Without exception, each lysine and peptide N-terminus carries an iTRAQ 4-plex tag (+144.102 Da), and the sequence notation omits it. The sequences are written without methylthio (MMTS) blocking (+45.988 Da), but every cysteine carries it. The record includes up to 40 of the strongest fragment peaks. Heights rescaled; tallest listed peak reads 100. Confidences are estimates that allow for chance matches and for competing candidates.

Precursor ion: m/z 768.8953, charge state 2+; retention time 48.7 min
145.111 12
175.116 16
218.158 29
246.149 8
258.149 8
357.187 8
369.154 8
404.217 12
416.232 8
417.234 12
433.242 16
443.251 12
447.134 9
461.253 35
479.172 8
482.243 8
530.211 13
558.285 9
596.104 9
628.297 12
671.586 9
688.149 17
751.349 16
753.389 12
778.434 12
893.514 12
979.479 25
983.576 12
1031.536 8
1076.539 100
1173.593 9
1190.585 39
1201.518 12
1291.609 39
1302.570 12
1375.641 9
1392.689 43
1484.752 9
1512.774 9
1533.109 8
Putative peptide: TTNPSNSGNVFVR
Conf.: probable
Mods: only the fixed ones; Elemental formula: C62[13C]3H105N20[15N]O22; Monoisotopic mass: 1535.7814 Da; Matched intensity: 49%; Bonds covered: 6 of 12; Precursor neutral mass: 1535.776 Da; Order taken from the database: S5-N6, S7-V12
Assignments: 1076.54 (y(10)+); 1190.59 (y(11)+); 1291.61 (y(12)+); 461.25 (b(3)+); 218.16 (a(1)+); 979.48 (y(9)+); 175.12 (y(1)+); 433.24 (a(3)+); 778.43 (y(7)+); 628.30 (b(5)-NH3+)

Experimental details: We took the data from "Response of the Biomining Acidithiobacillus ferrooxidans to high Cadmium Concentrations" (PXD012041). The specimen is from Acidithiobacillus ferrooxidans ATCC 53993. The sample: strain: ATCC 53993; material: cells; itraq mix: control (114), adapted to 100 mM CdSO4 (115), 60 min shock in 75 mM CdSO4 (116). Proteolysis was carried out with trypsin. The mass spectrometer used for acquisition was TripleTOF 5600.